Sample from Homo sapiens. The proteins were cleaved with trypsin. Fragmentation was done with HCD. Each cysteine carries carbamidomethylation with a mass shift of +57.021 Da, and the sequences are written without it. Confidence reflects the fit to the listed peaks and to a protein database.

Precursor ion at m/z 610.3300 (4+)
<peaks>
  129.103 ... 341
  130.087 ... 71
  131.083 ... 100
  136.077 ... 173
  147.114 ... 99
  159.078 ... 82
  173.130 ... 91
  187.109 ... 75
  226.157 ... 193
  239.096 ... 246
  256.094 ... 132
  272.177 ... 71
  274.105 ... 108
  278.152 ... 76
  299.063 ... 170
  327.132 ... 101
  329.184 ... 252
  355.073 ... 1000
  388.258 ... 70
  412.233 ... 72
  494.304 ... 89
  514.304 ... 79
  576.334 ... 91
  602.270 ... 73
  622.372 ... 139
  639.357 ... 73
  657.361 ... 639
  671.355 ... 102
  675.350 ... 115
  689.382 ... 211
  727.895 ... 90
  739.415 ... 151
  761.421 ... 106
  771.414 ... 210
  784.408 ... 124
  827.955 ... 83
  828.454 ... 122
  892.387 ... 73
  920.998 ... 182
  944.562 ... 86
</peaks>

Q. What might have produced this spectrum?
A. GTDVPKWISIM[Oxidation]TERSVPHLQK
Confidence: confident

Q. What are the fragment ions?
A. 129.103 y(1)-H2O+, 130.087 y(1)-NH3+, 131.083 a(2)+, 147.114 y(1)+, 159.078 b(2)+, 256.094 b(3)-H2O+, 274.105 b(3)+, 388.258 y(3)+, 622.372 y(5)+, 639.357 y(11)-CH4SO++, 671.355 y(11)++, 689.382 y(17)+++, 727.895 y(12)++, 739.415 y(13)-CH4SO++, 771.414 y(13)++, 784.408 b(7)+, 827.955 y(14)++, 828.454 y(14)++ isotope, 920.998 y(15)++

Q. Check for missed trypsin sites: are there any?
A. The count is 2, after K6 and R14.

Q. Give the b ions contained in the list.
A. b2, b3 and b7.

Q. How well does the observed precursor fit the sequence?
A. From the calculated m/z, 610.3270, an error of +5.0 ppm follows.

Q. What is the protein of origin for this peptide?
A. Annexin A2 (ANXA2, P07355), residues 207 to 227; it is shared, with other genes numbering 1.